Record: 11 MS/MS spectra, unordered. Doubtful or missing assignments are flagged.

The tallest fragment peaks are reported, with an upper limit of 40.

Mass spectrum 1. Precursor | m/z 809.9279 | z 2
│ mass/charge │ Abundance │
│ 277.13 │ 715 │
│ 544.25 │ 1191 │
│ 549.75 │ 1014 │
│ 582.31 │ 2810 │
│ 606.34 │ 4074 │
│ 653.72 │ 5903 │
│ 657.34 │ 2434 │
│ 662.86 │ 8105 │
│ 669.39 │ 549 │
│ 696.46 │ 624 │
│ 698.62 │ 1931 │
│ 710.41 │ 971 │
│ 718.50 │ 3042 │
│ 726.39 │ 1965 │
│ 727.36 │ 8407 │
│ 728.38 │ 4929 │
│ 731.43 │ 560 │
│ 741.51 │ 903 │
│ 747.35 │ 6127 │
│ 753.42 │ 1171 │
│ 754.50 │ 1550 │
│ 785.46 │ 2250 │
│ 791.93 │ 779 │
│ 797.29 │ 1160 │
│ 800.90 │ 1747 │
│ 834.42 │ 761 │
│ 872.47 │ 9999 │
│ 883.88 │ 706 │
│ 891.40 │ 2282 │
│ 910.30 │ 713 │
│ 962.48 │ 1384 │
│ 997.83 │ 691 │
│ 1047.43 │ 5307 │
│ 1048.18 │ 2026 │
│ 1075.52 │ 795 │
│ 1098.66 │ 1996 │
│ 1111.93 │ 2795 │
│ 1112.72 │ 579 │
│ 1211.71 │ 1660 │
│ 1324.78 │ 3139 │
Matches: {"[+229.1629]-DAQLAGSPELLEF": "99%"}
Fragment matches: b7 at 872.47, y6 at 747.35, b11 at 1324.78, b4 at 657.34, y8 at 891.40, b6 at 785.46, b9 at 1098.66, precursor-H2O 2+ at 800.90, b10 at 1211.71, y9 at 962.48, b3 at 544.25, b5-H2O at 710.41, y10 at 1075.52, y7 at 834.42, y2-H2O at 277.13

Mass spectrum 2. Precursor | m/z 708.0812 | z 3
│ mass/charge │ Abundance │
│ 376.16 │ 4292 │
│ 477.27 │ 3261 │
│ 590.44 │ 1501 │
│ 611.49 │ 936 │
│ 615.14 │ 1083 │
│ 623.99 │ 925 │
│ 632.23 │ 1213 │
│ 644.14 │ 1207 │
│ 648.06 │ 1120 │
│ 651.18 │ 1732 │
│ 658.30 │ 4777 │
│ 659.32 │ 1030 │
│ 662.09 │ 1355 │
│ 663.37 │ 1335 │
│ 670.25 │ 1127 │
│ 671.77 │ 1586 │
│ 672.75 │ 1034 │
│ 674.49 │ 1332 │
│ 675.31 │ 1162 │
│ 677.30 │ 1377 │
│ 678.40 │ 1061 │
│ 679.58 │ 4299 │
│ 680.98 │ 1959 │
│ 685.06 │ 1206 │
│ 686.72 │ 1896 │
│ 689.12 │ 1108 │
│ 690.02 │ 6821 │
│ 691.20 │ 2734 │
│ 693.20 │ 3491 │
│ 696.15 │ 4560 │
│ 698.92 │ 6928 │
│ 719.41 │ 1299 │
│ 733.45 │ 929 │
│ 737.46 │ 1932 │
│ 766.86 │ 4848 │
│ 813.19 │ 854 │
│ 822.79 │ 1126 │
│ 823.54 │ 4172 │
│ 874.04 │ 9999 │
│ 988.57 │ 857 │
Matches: {"[+229.1629]-AFPIPPSFADIFLTK[+229.1629]": "90%"}
Fragment matches: b14 2+ at 874.04, b12 2+ at 766.86, b4 at 658.30, y1 at 376.16, b13 2+ at 823.54, b11 2+ at 693.20, y2 at 477.27, y4 at 737.46, y3 at 590.44, y4-H2O at 719.41, b4 M+1 at 659.32

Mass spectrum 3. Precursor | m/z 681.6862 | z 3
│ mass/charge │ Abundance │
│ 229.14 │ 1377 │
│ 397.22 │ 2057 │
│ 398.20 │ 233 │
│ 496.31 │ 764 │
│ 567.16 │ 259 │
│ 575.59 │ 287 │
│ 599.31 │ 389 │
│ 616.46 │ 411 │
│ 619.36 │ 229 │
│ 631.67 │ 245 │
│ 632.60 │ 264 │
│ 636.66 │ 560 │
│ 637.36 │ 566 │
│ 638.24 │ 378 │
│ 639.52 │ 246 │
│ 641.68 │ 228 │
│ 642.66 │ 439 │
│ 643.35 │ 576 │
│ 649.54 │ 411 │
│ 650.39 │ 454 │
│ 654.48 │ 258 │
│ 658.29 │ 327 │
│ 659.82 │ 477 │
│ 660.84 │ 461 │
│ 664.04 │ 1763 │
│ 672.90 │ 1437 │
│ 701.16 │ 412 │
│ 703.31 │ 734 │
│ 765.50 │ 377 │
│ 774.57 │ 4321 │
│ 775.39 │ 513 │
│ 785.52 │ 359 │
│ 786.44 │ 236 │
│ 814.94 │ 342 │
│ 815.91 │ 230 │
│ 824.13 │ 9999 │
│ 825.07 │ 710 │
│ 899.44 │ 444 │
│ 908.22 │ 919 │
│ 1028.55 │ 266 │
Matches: {"[+229.1629]-LSDASPVEDEQFVPAPL": "90%"}
Fragment matches: b13 2+ at 824.13, b12 2+ at 774.57, y4 at 397.22, y2 at 229.14, b15 2+ at 908.22, y5 at 496.31, b5 at 703.31, y6 at 643.35, b7 at 899.44, b4 at 616.46, b13-H2O 2+ at 814.94, b8 at 1028.55, y4 M+1 at 398.20

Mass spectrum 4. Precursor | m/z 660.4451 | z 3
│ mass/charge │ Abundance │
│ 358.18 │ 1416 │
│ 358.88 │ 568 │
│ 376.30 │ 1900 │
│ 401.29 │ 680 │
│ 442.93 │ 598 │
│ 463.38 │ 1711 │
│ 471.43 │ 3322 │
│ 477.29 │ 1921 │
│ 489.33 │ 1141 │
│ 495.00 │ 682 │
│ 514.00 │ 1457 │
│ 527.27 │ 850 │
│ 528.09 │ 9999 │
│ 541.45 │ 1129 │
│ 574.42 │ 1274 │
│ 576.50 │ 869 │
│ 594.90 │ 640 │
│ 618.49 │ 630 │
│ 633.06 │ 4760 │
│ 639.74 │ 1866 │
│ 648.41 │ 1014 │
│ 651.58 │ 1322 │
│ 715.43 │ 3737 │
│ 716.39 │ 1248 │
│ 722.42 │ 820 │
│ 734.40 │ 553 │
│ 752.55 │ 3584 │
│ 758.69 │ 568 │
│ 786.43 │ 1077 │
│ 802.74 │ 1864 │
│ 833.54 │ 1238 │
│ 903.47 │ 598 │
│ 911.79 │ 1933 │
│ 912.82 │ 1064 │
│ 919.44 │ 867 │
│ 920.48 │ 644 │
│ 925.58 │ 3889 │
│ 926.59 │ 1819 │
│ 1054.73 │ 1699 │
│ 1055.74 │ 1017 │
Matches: {"[+229.1629]-K[+229.1629]IALGIPLPEIK[+229.1629]": "99%"}
Fragment matches: b6 2+ at 528.09, b8 2+ at 633.06, y6 at 925.58, y4 at 715.43, b5 2+ or y2-H2O at 471.43, y1 at 376.30, b11 2+ at 802.74, y6 M+1 at 926.59, y6 2+ at 463.38, b6 at 1054.73, y4 2+ or y1-H2O at 358.18, y4 M+1 at 716.39, y2 at 489.33, b6 M+1 at 1055.74, b7 2+ at 576.50, y3 at 618.49, b4 2+ at 442.93

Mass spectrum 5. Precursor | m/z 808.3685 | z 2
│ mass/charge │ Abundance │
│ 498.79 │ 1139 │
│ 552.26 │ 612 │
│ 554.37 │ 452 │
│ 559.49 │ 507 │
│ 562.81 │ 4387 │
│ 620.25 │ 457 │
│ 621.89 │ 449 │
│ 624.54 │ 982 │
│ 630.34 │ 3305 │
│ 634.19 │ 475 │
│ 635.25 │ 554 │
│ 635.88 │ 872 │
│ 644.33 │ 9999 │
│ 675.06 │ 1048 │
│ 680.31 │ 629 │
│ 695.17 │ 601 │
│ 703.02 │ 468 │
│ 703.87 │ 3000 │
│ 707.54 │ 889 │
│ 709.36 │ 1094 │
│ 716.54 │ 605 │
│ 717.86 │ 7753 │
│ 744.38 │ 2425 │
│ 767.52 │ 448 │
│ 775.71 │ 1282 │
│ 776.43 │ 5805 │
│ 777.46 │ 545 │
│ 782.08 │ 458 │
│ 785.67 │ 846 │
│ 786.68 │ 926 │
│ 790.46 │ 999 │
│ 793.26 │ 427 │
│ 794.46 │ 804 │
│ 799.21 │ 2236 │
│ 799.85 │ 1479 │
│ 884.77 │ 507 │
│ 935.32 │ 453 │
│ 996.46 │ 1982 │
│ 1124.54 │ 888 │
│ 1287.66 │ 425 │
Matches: {"[+229.1629]-ANHQNSDQYFY": "99%"}
Fragment matches: b9 2+ at 644.33, b10 2+ at 717.86, b5-H2O at 776.43, b8 2+ at 562.81, precursor-H2O 2+ at 799.21, b7 at 996.46, b7 2+ at 498.79, b8 at 1124.54, b5 at 794.46, b4 at 680.31, b3 at 552.26, y4 at 620.25, b9 at 1287.66

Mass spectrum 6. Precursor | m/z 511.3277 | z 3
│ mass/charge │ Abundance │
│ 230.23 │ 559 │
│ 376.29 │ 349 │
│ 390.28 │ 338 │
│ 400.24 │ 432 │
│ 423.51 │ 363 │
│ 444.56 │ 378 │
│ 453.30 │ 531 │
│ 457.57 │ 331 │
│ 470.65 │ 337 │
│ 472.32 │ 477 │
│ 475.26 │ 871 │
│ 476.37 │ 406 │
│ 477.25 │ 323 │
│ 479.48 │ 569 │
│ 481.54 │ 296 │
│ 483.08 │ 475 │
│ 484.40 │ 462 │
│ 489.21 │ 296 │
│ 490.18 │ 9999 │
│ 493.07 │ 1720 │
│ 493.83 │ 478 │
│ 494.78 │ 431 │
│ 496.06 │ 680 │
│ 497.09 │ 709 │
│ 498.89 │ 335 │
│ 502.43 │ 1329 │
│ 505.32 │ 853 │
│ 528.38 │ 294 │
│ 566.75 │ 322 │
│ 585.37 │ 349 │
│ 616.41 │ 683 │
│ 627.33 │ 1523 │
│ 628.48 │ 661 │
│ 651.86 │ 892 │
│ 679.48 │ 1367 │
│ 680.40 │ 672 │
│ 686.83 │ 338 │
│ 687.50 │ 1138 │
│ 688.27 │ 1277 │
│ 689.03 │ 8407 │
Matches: {"[+229.1629]-AVLNPYIK[+229.1629]R": "60%", "anything else": "40%"}
Fragment matches: b4 at 627.33, b8 2+ at 679.48, precursor-H2O 3+ at 505.32, y8 2+ at 616.41, y5 2+ at 453.30, b2 at 400.24

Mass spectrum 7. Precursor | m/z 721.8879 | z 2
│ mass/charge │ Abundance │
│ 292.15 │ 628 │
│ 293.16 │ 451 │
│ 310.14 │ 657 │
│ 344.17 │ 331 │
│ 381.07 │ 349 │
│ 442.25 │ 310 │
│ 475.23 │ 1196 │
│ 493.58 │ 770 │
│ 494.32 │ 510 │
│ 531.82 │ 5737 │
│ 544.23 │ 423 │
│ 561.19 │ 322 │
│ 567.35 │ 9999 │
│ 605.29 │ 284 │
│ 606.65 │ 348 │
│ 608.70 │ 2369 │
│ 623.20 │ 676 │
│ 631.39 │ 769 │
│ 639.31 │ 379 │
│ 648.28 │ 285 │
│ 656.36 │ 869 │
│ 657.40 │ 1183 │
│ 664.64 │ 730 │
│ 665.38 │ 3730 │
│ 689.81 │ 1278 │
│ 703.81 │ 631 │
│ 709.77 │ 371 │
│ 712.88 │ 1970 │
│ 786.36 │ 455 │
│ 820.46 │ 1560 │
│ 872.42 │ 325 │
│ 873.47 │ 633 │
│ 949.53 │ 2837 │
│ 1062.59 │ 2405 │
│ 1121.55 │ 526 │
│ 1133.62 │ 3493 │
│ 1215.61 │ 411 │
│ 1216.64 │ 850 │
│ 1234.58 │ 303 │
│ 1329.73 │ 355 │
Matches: {"[+229.1629]-TNVLYELAQY": "99%"}
Fragment matches: b8 at 1133.62, b6 at 949.53, b7 at 1062.59, precursor-H2O 2+ at 712.88, b5 at 820.46, b4 at 657.40, y5 at 623.20, y2 at 310.14, y2-H2O at 292.15, y4 at 494.32, y6 at 786.36, b3 at 544.23, b4-H2O at 639.31, y3 at 381.07, y5-H2O at 605.29

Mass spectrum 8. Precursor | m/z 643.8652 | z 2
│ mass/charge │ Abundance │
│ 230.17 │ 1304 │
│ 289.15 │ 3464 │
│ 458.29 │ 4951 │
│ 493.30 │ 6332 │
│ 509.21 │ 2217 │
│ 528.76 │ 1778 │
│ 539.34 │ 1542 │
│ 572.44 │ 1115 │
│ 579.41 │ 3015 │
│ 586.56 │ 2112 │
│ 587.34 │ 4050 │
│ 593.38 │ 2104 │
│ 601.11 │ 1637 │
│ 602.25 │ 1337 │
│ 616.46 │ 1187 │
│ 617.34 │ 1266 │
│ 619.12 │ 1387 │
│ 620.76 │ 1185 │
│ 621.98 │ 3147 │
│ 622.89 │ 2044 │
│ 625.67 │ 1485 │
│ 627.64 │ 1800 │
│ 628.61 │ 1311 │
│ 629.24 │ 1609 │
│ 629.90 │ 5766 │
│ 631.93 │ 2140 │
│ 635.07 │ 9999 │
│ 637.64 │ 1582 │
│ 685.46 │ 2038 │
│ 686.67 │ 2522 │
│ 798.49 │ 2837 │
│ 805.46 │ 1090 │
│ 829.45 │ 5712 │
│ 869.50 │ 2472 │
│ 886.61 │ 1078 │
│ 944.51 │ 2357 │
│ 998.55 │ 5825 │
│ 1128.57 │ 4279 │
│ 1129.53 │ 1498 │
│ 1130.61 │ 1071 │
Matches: {"[+229.1629]-LDNLLAENR": "99%"}
Fragment matches: precursor-H2O 2+ at 635.07, b7 at 998.55, y7 at 829.45, b2 at 458.29, y2 at 289.15, b5 at 798.49, b6 at 869.50, y8 at 944.51, b4 at 685.46, b3 at 572.44

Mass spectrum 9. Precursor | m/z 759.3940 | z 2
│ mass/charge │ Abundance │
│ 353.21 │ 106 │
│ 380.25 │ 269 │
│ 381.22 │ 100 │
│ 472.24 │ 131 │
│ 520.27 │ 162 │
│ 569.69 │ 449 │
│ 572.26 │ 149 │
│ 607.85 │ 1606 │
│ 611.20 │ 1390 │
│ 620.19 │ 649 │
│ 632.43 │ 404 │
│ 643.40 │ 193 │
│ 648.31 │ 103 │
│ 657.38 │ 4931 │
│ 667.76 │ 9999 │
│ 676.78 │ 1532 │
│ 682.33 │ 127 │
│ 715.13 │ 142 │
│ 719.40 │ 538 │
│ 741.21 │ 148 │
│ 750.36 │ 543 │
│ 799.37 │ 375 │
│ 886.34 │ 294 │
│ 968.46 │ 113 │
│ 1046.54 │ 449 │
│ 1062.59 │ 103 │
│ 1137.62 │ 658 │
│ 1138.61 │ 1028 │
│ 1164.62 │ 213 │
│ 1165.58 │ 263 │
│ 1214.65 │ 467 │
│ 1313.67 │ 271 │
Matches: {"[+229.1629]-AAFLSPDDPAVW": "90%"}
Fragment matches: precursor-H2O 2+ at 750.36, b5 at 719.40, b10 at 1214.65, b8 at 1046.54, b4 at 632.43, y7 at 799.37, y8 at 886.34, b11 at 1313.67, y4 at 472.24

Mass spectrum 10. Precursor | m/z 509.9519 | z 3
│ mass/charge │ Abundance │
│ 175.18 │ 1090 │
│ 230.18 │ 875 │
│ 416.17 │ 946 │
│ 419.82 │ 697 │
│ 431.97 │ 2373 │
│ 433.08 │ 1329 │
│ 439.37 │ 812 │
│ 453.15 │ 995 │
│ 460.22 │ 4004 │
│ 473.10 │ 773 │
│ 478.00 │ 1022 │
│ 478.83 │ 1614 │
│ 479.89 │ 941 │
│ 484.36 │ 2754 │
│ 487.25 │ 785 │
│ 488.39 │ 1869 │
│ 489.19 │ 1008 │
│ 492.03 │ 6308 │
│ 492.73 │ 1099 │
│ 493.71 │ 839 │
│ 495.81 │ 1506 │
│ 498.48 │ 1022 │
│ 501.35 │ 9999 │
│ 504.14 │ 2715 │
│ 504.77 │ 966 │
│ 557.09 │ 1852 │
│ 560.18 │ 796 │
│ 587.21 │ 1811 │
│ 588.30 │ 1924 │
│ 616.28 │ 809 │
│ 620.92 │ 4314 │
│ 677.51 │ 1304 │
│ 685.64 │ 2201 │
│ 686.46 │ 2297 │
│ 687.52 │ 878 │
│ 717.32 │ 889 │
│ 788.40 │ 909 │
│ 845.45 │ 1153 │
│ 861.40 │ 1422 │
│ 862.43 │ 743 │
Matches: {"[+229.1629]-Q[+0.9840]RPQATAEQIR": "70%", "[+229.1629]-QRPQ[+0.9840]ATAEQIR": "25%"}
The fragments leave the site open.
Fragment matches (first sequence): b7 2+ at 492.03, b9 2+ at 620.92, precursor-H2O 3+ at 504.14, b8 2+ at 557.09, b10 2+ at 677.51, y1 at 175.18, y3 at 416.17, y7 at 788.40, y6 at 717.32, y5 at 616.28, a2 at 487.25

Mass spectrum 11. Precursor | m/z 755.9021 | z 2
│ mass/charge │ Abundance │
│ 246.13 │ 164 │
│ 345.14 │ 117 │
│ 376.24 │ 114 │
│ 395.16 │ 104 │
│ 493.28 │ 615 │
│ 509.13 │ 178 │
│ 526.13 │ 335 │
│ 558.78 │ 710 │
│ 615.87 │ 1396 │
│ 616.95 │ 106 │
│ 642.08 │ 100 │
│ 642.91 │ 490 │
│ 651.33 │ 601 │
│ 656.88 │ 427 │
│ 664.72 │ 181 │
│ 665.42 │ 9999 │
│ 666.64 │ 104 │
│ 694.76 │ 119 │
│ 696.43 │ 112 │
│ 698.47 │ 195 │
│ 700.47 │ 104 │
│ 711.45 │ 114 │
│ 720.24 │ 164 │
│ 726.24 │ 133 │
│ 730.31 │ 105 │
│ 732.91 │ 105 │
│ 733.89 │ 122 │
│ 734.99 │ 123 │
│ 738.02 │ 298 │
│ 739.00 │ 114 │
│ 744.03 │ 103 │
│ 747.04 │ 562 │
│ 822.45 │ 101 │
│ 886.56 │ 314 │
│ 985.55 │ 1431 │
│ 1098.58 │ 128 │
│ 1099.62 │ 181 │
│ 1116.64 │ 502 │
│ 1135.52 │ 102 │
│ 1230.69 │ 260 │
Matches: {"[+229.1629]-VLESDLVMNVY": "90%"}
Fragment matches: b7 at 985.55, b9 2+ at 615.87, precursor-H2O 2+ at 747.04, b8 at 1116.64, y4 at 526.13, b6 at 886.56, b9 at 1230.69, y3 at 395.16

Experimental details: Sample organism: Rattus norvegicus. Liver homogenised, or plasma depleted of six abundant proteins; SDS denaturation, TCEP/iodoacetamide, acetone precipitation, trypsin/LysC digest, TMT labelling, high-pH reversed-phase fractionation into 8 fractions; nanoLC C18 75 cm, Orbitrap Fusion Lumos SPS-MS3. Conditions of this sample: strain: Han Wistar (RjHan:WI); time: 12 weeks on diet; diet: CDAA and CSAA animals mixed in one TMT plex. Proteins were cut into peptides with trypsin. Run on Orbitrap Fusion Lumos, fragmented with CID. Fragment tolerance: 0.5 m/z.